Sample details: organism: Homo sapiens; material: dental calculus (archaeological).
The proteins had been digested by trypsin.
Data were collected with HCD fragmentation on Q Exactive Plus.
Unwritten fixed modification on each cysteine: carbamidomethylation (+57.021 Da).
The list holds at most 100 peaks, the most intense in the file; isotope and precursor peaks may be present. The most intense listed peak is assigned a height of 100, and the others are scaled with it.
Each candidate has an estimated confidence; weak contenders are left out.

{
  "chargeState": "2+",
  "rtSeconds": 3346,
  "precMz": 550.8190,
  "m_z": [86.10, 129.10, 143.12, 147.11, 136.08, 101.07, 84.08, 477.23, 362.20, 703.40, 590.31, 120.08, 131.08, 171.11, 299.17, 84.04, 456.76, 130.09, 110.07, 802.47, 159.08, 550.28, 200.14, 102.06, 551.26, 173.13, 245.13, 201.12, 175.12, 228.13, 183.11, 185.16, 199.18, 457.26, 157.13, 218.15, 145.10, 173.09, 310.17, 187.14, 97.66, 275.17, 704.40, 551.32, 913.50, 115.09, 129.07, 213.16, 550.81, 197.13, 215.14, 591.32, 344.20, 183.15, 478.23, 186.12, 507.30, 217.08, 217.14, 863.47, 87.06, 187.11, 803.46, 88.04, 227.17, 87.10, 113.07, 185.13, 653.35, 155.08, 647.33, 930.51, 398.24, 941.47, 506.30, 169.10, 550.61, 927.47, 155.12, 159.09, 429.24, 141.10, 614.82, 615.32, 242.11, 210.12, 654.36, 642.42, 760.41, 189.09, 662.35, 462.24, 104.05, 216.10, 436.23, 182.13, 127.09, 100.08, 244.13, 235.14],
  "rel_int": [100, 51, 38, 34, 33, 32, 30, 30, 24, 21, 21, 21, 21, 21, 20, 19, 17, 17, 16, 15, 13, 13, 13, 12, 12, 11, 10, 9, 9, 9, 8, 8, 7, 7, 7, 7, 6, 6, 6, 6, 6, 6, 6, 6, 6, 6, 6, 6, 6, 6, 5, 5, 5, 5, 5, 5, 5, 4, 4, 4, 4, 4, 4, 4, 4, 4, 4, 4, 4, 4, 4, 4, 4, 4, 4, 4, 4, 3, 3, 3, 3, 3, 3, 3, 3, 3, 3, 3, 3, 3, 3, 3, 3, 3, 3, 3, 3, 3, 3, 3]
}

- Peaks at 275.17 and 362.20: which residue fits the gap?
  Subtraction gives 87.03, which matches the residue mass of serine (S) (87.03).

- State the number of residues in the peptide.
  Peptide length = 11 residues.

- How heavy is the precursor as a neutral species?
  The neutral mass is 1099.623 Da, from (m/z − 1.00728) × 2.

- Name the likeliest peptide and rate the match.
  AVQVLLDSGAK
Estimated confidence: 0.99
Runners-up: none in contention

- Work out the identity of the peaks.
  84.04: immonium Q-NH3, 84.08: immonium K-NH3, 86.10: immonium L/I, 87.10: immonium L/I M+1, 88.04: immonium D, 101.07: immonium Q, 129.07: int(GA), 129.10: y1-H2O, 130.09: y1-NH3, 143.12: a2, 147.11: y1, 171.11: b2, 185.16: int(VL-CO), 199.18: int(LL-CO), 200.14: y2-H2O, 201.12: y2-NH3, 213.16: int(VL), 216.10: int(SGA), 218.15: y2, 227.17: int(LL), 228.13: int(VQ), 275.17: y3, 299.17: b3, 362.20: y4, 398.24: b4, 429.24: int(LLDS), 456.76: y9-H2O++, 457.26: y9-H2O++ M+1, 477.23: y5, 478.23: y5 M+1, 506.30: y10-H2O++, 590.31: y6, 591.32: y6 M+1, 703.40: y7, 704.40: y7 M+1, 802.47: y8, 913.50: y9-NH3

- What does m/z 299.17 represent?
  At m/z 299.17 the ion is b3, which denotes the first 3 residues (AVQ), charge 1+.

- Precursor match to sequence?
  Error -0.3 ppm vs. calculated m/z 550.8191.